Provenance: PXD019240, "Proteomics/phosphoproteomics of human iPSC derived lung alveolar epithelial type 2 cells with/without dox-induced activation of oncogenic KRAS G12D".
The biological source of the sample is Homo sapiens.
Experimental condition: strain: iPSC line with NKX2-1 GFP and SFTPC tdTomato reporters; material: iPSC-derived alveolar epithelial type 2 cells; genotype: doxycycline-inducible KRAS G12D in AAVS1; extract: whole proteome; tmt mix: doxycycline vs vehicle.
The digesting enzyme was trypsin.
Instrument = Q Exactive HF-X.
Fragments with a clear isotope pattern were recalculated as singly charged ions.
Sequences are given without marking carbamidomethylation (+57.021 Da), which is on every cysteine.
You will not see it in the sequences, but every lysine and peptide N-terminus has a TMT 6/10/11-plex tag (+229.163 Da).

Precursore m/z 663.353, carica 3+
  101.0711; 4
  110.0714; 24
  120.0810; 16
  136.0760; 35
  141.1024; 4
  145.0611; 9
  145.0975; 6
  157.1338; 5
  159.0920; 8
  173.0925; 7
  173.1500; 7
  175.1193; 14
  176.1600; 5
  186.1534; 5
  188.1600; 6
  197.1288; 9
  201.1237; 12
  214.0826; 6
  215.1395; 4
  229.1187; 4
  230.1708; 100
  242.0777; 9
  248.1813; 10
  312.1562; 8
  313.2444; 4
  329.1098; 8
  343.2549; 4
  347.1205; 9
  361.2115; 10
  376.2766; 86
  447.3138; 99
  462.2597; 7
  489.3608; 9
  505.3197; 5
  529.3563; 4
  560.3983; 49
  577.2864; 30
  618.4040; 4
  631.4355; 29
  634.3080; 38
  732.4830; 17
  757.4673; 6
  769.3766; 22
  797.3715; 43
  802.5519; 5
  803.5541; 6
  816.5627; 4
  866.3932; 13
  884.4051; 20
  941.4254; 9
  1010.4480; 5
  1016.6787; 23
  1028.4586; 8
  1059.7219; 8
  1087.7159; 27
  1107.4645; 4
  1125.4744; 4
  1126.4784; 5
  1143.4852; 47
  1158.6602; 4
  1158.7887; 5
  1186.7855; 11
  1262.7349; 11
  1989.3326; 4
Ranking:
1) MTDGYSGSDLTALAK (prob. 0.99)
Mods: only the fixed ones | Formula: C80[13C]8H144N18[15N]2O29S | Theoretical neutral mass: 1987.0338 Da | Explained intensity: 72% | Protein match: Spastin (SPAST, Q9UBP0) | Precursor neutral mass: 1987.037 Da
Peak assignments:
- whole tag, 230.1708
- y2, 447.3138
- y1, 376.2766
- y3, 560.3983
- b9, 1143.4852
- b5, 797.3715
- b4, 634.3080
- Y immonium, 136.0760
- b3, 577.2864
- y4, 631.4355
- a5, 769.3766
- b6, 884.4051
- y5, 732.4830
- b6-H2O, 866.3932
- internal-DL-CO, 201.1237
- b1, 361.2115
- b7, 941.4254
- internal-LT-H2O, 197.1288
- internal-SGSD, 347.1205
- internal-SG, 145.0611
- b8, 1028.4586
- internal-TA, 173.0925
- b2, 462.2597
- internal-TA-CO, 145.0975
- b9-H2O iso1, 1126.4784
- b8-H2O, 1010.4480
- internal-LT, 215.1395
- b9-H2O, 1125.4744
- internal-DL, 229.1187